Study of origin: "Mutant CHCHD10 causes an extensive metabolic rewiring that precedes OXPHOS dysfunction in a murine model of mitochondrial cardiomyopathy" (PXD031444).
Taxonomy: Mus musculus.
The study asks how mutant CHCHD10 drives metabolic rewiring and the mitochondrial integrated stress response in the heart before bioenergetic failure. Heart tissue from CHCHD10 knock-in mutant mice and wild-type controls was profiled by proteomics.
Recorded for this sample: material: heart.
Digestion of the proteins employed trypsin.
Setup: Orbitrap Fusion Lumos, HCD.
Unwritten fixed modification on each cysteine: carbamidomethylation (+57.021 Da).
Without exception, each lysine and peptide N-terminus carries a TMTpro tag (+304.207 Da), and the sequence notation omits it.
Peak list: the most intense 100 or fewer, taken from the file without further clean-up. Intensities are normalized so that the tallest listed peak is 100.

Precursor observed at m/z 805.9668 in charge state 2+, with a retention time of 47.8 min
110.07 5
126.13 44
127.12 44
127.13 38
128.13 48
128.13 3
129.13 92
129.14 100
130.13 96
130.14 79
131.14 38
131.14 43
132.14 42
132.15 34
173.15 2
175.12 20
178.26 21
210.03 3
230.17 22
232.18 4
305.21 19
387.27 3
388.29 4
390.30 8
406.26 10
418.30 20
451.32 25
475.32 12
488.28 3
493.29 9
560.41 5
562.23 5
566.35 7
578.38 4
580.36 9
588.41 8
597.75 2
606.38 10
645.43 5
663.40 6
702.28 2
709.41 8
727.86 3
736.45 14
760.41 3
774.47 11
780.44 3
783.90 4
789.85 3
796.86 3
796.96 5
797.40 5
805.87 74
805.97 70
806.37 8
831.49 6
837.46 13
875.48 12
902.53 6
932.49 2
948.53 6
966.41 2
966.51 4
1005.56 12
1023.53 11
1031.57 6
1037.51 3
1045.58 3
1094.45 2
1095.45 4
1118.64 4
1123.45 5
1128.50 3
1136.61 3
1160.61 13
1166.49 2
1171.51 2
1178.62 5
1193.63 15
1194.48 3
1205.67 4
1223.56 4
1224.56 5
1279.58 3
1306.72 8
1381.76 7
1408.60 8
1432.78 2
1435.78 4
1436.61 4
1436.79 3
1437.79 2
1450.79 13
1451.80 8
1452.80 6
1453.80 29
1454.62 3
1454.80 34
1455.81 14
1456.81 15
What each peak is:
mz,ion
126.13,reporter
127.12,reporter
127.13,reporter
128.13,reporter
128.13,reporter
129.13,reporter
129.14,reporter
130.13,reporter
130.14,reporter
131.14,reporter
131.14,reporter
132.14,reporter
132.15,reporter
305.21,intact tag
390.30,a1
418.30,b1
451.32,y1
475.32,b2
560.41,a3
580.36,y2
588.41,b3
645.43,b4
709.41,y3
774.47,b5
780.44,y4
796.96,parent-H2O^2+
805.97,parent^2+
831.49,b6
837.46,y5
902.53,b7
966.51,y6
1023.53,y7
1031.57,b8
1136.61,y8
1160.61,b9
1193.63,y9
Leading candidate: LGLGEGAEEK
Posterior probability: 0.99
Mods: only the fixed ones
Molecular formula: C58[13C]14H121N13[15N]4O23
Precursor error: +1.1 ppm
Intensity explained: 66%
Backbone bonds with an ion: 9 of 9
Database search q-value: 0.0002
Observed mass: 1609.919 Da
Stretches of unproven order: none